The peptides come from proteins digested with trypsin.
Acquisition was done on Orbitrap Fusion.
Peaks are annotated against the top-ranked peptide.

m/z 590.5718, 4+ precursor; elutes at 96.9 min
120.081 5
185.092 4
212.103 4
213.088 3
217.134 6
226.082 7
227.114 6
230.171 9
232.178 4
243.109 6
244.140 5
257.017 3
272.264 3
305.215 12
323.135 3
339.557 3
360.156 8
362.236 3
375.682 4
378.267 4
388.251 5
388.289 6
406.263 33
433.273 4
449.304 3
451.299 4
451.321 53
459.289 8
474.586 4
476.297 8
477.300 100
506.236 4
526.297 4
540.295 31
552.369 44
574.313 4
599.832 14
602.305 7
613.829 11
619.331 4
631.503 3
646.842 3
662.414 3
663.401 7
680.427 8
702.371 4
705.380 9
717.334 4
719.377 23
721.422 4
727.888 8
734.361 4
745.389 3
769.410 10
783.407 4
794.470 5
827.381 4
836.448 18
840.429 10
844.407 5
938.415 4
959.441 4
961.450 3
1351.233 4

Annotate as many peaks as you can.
[(451.321, "y1"), (552.369, "y2"), (680.427, "y3"), (794.470, "y4"), (406.263, "b1"), (477.300, "b2"), (721.422, "b4"), (836.448, "b5"), (540.295, "b7++"), (613.829, "b8++"), (719.377, "b10++"), (783.407, "b11++"), (840.429, "b12++"), (662.414, "y3-H2O"), (663.401, "y3-NH3"), (459.289, "b2-H2O"), (378.267, "a1"), (449.304, "a2"), (212.103, "int(PN)"), (243.109, "int(NQ)"), (244.140, "int(SR)"), (360.156, "int(PFD)"), (506.236, "int(FDSR)"), (120.081, "F immonium"), (305.215, "tag ion")]

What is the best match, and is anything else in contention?
1. [+304.2071]-TAPFDSRFPNQNQTK[+304.2071]	almost certain, 99%

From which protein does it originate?
Cytochrome c oxidase subunit 6B1 (Cox6b1, P56391), residues 14 to 28.

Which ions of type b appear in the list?
b1, b2, b4, b5, b7, b8, b10, b11 and b12.

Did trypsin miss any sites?
After R7; 1 in total.